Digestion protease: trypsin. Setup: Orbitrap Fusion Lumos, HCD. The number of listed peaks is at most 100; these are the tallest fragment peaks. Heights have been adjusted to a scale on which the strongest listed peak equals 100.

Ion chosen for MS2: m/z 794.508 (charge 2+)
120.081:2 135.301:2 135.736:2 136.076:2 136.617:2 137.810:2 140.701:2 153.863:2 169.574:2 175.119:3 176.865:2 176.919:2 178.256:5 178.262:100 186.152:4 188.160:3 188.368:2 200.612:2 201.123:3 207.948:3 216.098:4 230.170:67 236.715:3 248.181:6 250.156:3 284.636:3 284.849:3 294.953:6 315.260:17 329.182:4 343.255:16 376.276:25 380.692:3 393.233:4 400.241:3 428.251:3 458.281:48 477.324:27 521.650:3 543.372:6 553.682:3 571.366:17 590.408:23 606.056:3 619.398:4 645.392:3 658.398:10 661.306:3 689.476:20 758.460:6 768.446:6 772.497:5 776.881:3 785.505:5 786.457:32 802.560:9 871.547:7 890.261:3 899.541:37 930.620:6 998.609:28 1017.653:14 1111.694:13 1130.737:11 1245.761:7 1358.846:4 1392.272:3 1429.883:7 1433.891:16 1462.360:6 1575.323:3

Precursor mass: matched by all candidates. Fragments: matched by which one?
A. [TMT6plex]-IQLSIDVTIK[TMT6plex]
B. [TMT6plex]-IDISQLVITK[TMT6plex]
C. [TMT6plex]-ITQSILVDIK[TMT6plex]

It's B: [TMT6plex]-IDISQLVITK[TMT6plex]. The counts of b and y ions that match are 7 for A, 17 for B and 3 for C.

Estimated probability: 99%
Interpreted peaks:
y1 376.28
y2 477.32
y3 590.41
y4 689.48
y5 802.56
y6 930.62
y7 1017.65
y8 1130.74
y9 1245.76
b1 343.26
b2 458.28
b3 571.37
b4 658.40
b5 786.46
b6 899.54
b7 998.61
b8 1111.69
b5-H2O 768.45
a1 315.26
a3 543.37
a5 758.46
a6 871.55
precursor-H2O²⁺ 785.51
int. IS 201.12
int. SQ 216.10
int. ISQ 329.18
int. SQLV 428.25
intact tag 230.17